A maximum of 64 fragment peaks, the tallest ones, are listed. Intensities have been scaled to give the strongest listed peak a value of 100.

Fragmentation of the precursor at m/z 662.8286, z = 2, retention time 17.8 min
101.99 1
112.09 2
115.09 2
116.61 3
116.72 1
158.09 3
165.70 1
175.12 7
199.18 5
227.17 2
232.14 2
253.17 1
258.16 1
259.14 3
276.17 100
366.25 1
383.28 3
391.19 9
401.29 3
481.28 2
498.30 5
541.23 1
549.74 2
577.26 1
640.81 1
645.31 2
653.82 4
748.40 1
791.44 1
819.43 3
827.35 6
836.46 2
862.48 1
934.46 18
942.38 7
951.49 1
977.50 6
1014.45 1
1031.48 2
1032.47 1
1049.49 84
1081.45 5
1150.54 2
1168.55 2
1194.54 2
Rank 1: LLRDYSADDTR - 0.99
PTMs: none
Molecular formula: C55H89N17O21
Calculated monoisotopic mass: 1323.6419 Da
Share of listed intensity explained: 90%
Cleavages seen: 8 of 10
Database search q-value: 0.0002
Source protein: Dystrophin (DMD, P11532)
Protein's organism: Homo sapiens
Peaks accounted for: y1 (175.12), y2 (276.17), y3 (391.19), y5 (577.26), y7 (827.35), y8 (942.38), y9²⁺ (549.74), b2 (227.17), b3 (383.28), b4 (498.30), b6 (748.40), b7 (819.43), b8 (934.46), b9 (1049.49), b10 (1150.54), y1-NH3 (158.09), y2-H2O (258.16), y2-NH3 (259.14), y9-NH3 (1081.45), y9-NH3²⁺ (541.23), y10-NH3 (1194.54), b3-NH3 (366.25), b4-NH3 (481.28), b9-H2O (1031.48), b9-NH3 (1032.47), a2 (199.18), a7 (791.44), parent-H2O²⁺ (653.82), imm. R-NH3 (112.09)

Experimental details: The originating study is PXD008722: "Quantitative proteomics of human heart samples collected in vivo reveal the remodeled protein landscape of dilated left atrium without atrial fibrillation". Sample organism: Homo sapiens. Recorded for this sample: material: right atrium biopsy; clinical group: mitral valve regurgitation; fraction: 1. Cleavage enzyme: trypsin. Recorded with HCD fragmentation (instrument: Q Exactive).